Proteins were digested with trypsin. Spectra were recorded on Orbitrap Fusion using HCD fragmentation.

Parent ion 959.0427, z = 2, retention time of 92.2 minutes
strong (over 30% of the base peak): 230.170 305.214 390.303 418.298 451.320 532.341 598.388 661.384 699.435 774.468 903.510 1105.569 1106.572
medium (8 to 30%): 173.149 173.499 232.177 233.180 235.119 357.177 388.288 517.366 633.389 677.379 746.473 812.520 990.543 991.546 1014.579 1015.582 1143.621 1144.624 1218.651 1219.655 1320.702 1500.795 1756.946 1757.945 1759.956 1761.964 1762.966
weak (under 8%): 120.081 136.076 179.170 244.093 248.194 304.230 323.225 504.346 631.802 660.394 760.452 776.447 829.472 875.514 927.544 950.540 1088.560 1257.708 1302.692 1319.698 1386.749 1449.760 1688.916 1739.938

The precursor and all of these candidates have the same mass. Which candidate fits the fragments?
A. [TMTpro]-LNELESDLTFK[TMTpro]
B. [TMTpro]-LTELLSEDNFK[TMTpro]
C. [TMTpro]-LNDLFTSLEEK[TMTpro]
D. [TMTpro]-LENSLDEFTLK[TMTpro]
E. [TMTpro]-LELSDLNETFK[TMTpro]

[TMTpro]-LNELESDLTFK[TMTpro], labeled A.

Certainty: firm
Fragment ions: 451.320 (y1) | 418.298 (b1) | 305.214 (tag ion) | 661.384 (b3) | 390.303 (a1) | 1106.572 (b7 isotope) | 598.388 (y2) | 1105.569 (b7) | 699.435 (y3) | 532.341 (b2) | 774.468 (b4) | 903.510 (b5) | 812.520 (y4) | 633.389 (a3) | 1014.579 (y6) | 991.546 (b6 isotope) | 990.543 (b6) | 1144.624 (y7 isotope) | 357.177 (internal NEL) | 1218.651 (b8) | 1143.621 (y7) | 746.473 (a4) | 120.081 (imm F) | 927.544 (y5) | 875.514 (a5) | 244.093 (internal NE) | 1319.698 (b9) | 504.346 (a2)